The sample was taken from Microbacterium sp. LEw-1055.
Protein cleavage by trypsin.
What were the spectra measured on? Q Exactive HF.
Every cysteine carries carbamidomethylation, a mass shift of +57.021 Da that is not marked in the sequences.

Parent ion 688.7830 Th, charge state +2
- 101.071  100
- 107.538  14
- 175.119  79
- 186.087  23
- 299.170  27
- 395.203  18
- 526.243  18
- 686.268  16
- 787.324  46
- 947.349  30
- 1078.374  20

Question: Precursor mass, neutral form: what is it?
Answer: (m/z − 1.00728) × 2 = 1375.551 Da.

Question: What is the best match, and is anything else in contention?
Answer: LGQMCTCMGYR (confidence 99%)

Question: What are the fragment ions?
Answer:
imm. Q	101.071
y1	175.119
internal GQ	186.087
b3	299.170
y3	395.203
y4	526.243
y5	686.268
y6	787.324
y7	947.349
y8	1078.374